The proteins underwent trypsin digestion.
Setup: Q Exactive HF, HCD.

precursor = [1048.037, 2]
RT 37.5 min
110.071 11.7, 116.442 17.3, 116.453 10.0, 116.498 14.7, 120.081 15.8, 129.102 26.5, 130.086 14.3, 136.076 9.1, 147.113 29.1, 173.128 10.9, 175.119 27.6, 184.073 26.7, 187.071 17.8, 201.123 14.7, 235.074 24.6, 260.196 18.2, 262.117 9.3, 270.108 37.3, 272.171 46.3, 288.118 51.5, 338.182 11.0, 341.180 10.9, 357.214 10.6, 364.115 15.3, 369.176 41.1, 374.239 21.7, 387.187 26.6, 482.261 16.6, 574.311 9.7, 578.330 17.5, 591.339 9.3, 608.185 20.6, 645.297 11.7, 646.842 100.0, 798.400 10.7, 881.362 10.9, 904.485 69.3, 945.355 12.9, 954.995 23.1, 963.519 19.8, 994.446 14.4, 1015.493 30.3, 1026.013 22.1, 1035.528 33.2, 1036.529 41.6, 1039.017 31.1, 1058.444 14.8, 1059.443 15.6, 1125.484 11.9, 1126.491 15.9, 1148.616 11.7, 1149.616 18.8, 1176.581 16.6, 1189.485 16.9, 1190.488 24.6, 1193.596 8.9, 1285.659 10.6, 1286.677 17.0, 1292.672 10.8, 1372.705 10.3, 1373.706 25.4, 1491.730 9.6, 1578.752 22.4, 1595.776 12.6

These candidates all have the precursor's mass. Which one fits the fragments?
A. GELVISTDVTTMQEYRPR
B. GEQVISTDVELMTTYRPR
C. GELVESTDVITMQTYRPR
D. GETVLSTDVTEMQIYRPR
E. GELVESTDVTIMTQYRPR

Candidate D: GETVLSTDVTEMQIYRPR. Matching b and y ions: 5 for A, 5 for B, 5 for C, 13 for D and 5 for E.

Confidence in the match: good, 90%
Annotated peaks:
175.119 → y1
272.171 → y2
591.339 → y4
963.519 → y7
1193.596 → y9
1292.672 → y10
646.842 → y10++
1595.776 → y13
798.400 → y13++
954.995 → y16++
187.071 → b2
288.118 → b3
387.187 → b4
574.311 → y4-NH3
1176.581 → y9-NH3
1491.730 → y12-NH3
1578.752 → y13-NH3
270.108 → b3-H2O
369.176 → b4-H2O
482.261 → b5-H2O
1039.017 → prec-H2O++
173.128 → int(TV-CO)
201.123 → int(TV)
136.076 → Y immonium